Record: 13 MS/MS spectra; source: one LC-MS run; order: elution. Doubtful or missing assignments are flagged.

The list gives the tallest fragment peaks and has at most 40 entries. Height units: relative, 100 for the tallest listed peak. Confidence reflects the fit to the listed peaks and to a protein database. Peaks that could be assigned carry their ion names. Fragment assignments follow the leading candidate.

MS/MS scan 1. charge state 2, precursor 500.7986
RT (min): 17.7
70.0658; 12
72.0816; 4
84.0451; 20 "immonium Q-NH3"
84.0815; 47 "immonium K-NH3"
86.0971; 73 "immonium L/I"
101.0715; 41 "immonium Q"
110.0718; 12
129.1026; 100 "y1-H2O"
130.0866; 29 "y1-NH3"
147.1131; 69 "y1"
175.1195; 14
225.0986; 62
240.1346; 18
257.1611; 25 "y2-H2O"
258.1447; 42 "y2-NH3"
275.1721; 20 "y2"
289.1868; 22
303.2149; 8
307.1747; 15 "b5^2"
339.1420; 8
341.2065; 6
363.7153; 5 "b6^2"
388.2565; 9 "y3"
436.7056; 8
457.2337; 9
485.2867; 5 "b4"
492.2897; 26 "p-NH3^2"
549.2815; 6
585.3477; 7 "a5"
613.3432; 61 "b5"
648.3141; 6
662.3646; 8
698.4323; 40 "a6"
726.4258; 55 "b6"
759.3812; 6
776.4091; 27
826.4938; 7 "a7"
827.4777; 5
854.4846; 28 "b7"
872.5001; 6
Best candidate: LRQSQIQK
Match confidence: 50%
Lower-ranked matches: LRQSQLQK [50%]
Neutral mass: 999.583 Da

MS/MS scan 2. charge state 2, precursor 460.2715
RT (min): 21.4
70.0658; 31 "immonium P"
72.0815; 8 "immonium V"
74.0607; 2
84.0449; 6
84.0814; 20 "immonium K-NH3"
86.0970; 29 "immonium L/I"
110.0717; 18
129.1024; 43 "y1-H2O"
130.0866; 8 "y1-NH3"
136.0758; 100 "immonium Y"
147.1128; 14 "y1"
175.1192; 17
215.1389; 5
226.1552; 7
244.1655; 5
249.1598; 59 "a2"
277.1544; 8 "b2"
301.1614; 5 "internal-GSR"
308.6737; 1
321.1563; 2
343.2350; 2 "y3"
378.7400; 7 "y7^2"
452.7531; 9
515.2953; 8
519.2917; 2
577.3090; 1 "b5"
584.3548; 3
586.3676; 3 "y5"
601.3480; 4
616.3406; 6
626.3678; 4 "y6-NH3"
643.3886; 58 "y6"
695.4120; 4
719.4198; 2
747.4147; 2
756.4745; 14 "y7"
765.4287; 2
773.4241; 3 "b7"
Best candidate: YLGSRPVK
Match confidence: 99%
Lower-ranked matches: none in contention
Neutral mass: 918.528 Da

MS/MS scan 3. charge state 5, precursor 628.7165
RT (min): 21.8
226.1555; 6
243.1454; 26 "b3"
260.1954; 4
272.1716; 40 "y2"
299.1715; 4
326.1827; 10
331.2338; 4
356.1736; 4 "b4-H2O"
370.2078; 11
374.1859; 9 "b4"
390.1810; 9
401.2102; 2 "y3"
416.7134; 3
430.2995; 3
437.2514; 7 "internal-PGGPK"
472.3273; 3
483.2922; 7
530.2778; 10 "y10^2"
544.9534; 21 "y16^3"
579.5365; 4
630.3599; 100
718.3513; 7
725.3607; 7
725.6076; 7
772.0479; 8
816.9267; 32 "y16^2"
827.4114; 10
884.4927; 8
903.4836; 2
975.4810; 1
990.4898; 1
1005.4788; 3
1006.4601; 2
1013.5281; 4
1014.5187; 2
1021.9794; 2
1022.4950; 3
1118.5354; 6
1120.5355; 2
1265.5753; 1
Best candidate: GGKMPGGPKPGGGPGM(+15.99)GAPGGHPKPPHRGGGEPR
Match confidence: 50%
Lower-ranked matches: GGKM(+15.99)PGGPKPGGGPGMGAPGGHPKPPHRGGGEPR [5%]
Neutral mass: 3138.546 Da

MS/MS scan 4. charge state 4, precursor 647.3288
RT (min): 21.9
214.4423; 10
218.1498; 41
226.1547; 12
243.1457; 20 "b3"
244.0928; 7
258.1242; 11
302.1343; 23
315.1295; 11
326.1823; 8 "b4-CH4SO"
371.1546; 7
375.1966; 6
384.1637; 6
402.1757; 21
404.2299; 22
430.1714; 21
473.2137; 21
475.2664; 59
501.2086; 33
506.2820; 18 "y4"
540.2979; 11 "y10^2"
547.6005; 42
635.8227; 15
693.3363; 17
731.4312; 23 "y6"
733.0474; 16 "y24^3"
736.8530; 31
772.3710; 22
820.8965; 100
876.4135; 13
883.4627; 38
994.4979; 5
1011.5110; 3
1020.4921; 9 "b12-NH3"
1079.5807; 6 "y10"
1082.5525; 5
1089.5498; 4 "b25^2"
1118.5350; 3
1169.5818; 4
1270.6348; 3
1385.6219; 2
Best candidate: GGKM(+15.99)PGGPKPGGGPGMGAPGGHPKPPHR
Match confidence: 30%
Lower-ranked matches: GGKMPGGPKPGGGPGM(+15.99)GAPGGHPKPPHR [25%]
Neutral mass: 2585.286 Da
Likely co-fragmented peptide: TAEPASDTSAQPKGPEGNGK, charge 3, m/z 647.98; its peaks: 302.1343 -> b3 | 375.1966 -> y4 | 883.4627 -> y9 | 1270.6348 -> y13

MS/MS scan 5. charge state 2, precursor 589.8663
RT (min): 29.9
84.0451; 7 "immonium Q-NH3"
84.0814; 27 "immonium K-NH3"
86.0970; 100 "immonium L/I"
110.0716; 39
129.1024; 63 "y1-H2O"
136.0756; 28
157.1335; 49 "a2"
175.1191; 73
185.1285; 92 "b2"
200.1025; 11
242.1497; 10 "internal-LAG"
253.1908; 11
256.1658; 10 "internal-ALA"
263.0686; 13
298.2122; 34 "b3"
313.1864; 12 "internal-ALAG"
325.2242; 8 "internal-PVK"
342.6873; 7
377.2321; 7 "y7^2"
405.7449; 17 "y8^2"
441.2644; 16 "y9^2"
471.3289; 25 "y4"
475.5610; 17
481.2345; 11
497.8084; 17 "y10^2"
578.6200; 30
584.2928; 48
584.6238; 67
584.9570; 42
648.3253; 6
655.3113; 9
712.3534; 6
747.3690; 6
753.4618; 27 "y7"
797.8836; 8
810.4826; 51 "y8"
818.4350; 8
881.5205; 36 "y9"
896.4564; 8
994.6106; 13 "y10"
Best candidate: LALAGPGQPVKK
Match confidence: 90%
Lower-ranked matches: none in contention
Neutral mass: 1177.718 Da

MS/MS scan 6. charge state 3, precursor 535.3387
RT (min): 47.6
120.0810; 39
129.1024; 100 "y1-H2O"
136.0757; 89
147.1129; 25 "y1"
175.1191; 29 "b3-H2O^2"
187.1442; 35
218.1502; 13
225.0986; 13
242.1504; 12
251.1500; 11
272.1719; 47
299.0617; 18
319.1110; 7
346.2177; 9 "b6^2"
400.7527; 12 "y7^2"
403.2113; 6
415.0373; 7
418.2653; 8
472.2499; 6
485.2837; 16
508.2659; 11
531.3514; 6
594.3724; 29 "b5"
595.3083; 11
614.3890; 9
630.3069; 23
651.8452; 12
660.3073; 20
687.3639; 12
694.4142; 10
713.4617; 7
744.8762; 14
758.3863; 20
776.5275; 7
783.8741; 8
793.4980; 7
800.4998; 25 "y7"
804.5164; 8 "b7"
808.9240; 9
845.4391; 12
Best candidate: IRPNLPIPSTVLRK
Match confidence: 90%
Lower-ranked matches: none in contention
Neutral mass: 1602.994 Da

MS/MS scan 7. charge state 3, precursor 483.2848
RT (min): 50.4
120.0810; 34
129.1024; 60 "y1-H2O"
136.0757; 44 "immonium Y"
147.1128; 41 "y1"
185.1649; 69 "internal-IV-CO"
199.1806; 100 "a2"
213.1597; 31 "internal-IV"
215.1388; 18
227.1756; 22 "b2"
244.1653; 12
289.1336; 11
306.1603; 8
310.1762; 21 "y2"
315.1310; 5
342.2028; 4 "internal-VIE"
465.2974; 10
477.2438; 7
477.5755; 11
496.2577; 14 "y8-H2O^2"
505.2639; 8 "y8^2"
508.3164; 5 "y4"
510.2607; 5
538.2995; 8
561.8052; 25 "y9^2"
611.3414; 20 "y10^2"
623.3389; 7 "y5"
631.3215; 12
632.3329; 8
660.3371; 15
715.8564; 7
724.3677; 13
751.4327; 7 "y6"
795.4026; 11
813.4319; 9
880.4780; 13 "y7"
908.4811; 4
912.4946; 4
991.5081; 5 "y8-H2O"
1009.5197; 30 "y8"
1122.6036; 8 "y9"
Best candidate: LIVIEEKDVVYK
Match confidence: 99%
Lower-ranked matches: none in contention
Neutral mass: 1446.833 Da

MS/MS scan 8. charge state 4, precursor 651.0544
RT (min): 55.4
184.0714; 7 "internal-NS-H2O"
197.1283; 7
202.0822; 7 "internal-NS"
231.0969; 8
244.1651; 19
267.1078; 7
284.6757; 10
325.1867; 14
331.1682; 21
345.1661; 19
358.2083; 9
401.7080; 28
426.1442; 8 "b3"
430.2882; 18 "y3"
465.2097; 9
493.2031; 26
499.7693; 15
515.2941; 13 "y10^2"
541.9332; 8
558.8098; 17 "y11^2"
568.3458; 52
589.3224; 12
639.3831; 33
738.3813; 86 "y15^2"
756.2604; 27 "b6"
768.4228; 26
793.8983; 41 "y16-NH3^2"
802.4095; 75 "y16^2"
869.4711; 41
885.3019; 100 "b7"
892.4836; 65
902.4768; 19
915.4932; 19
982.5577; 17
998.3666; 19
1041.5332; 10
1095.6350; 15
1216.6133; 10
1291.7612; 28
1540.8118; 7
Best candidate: (+42.01)-MDHTDNELQGTNSSGSLGGLDVRR
Match confidence: 90%
Lower-ranked matches: none in contention
Neutral mass: 2600.188 Da

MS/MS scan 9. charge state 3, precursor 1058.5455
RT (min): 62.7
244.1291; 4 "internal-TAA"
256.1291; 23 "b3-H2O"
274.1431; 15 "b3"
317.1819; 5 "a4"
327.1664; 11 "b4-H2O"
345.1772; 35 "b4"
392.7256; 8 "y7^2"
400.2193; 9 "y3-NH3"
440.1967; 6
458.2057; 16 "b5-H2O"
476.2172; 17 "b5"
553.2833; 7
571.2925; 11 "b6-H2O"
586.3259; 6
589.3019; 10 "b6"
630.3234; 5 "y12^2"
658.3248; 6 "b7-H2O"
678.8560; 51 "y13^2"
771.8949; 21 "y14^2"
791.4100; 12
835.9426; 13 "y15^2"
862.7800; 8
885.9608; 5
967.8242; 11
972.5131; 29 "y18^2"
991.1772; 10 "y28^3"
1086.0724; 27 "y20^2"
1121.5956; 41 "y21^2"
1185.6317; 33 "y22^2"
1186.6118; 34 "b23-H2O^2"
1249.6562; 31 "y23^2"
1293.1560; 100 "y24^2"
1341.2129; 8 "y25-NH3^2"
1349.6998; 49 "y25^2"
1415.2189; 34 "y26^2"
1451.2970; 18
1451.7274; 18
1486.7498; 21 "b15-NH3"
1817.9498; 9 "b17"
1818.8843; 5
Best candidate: TTAAMLSQQAQVSSVKWPSSVMAPGRGLER
Match confidence: 90%
Lower-ranked matches: none in contention
Neutral mass: 3172.615 Da

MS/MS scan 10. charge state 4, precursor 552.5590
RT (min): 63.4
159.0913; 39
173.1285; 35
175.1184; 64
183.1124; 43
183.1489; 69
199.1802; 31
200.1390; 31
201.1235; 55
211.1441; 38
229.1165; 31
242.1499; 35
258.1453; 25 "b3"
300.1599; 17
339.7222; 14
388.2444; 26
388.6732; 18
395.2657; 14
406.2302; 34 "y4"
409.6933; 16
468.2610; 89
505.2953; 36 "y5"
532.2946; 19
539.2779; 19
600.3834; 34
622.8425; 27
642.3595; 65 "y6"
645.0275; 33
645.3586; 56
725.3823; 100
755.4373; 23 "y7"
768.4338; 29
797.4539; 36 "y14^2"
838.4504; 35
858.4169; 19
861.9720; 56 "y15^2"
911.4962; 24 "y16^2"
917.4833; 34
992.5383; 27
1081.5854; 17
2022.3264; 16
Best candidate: SGLQVEDLNRLNIIHVTGTK
Match confidence: 90%
Lower-ranked matches: none in contention
Neutral mass: 2206.207 Da

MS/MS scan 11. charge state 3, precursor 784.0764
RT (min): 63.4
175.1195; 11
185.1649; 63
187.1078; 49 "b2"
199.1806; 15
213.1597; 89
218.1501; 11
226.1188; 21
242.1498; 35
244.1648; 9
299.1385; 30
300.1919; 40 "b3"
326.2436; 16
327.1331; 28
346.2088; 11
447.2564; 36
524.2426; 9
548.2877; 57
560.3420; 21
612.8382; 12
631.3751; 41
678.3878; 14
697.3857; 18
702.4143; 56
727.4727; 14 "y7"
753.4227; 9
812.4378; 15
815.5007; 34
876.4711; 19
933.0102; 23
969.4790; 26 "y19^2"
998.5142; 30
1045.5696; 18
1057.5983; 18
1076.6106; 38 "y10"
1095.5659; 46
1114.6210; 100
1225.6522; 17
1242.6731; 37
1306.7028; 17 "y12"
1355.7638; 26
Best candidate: SVLLGSGDSEVTEPDHPVLASIK
Match confidence: 90%
Lower-ranked matches: none in contention
Neutral mass: 2349.207 Da

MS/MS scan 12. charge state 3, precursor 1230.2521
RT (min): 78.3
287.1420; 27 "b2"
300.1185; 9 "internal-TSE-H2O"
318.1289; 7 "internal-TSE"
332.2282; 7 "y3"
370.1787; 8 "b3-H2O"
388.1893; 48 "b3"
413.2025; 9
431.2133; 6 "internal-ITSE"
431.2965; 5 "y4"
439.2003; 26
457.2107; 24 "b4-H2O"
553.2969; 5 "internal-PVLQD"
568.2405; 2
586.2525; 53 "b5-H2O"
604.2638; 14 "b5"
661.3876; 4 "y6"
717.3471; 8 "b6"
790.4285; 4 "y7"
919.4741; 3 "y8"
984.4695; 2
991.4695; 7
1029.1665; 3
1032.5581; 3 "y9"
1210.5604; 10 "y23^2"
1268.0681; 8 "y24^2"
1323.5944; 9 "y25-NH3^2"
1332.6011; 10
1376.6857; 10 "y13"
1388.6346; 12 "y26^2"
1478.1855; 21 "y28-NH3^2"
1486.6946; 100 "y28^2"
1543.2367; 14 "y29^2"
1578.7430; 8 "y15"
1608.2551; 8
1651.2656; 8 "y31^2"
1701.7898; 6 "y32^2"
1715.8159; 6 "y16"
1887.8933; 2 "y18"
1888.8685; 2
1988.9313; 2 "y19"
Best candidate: (+42.01)-MITSELPVLQDSTNETTAHSDAGSELEETEVKGK
Match confidence: 99%
Lower-ranked matches: none in contention
Neutral mass: 3687.734 Da

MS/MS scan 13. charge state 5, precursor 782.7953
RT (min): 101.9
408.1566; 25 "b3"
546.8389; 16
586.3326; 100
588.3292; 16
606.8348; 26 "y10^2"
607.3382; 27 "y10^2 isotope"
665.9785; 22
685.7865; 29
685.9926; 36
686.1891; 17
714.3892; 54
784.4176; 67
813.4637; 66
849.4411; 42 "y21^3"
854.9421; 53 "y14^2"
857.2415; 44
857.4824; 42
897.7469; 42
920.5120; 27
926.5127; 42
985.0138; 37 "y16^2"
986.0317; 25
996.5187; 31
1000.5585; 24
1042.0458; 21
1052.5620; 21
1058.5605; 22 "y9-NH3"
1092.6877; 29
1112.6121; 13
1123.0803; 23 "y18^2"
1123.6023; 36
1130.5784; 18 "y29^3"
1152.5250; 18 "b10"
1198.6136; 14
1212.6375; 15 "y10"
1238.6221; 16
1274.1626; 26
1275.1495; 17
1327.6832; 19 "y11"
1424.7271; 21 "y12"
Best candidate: MEFLGDSIMQLVATEYLFIHFPDHHEGHLTLLR
Match confidence: 90%
Lower-ranked matches: none in contention
Neutral mass: 3908.940 Da

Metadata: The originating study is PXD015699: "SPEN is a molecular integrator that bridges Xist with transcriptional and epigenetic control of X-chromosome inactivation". organism=Mus musculus. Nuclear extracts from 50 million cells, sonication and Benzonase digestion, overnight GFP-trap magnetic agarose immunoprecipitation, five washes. Sample details: material: nuclear extract; extract: GFP-trap immunoprecipitate. Digest: trypsin. Setup: Q Exactive HF-X, HCD.